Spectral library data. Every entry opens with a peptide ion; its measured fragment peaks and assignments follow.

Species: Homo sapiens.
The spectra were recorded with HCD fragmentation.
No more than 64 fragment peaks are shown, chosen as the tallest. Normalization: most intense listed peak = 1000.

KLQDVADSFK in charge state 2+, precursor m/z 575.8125
{120.081, 216}[immonium F]  {129.103, 1000}[y1-H2O]  {130.087, 126}[y1-NH3]  {136.076, 41}  {147.113, 323}[y1]  {173.129, 175}  {175.119, 30}  {182.106, 102}  {183.150, 33}  {197.166, 94}
{199.133, 114}  {200.139, 77}  {201.125, 82}  {211.108, 75}  {224.176, 36}[b2-H2O]  {227.127, 283}  {228.135, 174}  {230.115, 79}  {232.004, 33}  {242.187, 93}[b2]
{255.019, 80}  {261.157, 32}  {272.173, 31}  {273.030, 70}  {284.011, 117}  {294.182, 107}[y2]  {318.179, 171}  {352.235, 30}[b3-H2O]  {355.072, 84}  {370.248, 34}[b3]
{381.214, 306}[y3]  {446.217, 40}[y8-H2O++]  {453.983, 32}  {454.983, 146}  {455.970, 42}  {485.273, 81}[b4]  {488.285, 84}  {496.244, 116}[y4]  {496.995, 134}  {566.806, 40}[precursor-H2O++]
{567.290, 315}  {567.799, 113}  {584.342, 73}[b5]  {602.329, 35}  {660.335, 31}  {666.348, 181}[y6]  {676.350, 96}  {678.346, 181}  {678.863, 224}  {757.373, 36}
{770.406, 184}[b7]  {779.363, 31}  {781.373, 254}[y7]  {819.377, 76}  {820.387, 80}  {839.436, 32}[b8-H2O]  {857.447, 90}[b8]  {891.423, 66}[y8-H2O]  {892.412, 262}[y8-NH3]  {893.404, 320}
{909.434, 464}[y8]  {976.541, 30}  {1004.509, 106}[b9]  {1022.520, 452}[y9]
Chance of being right: 99%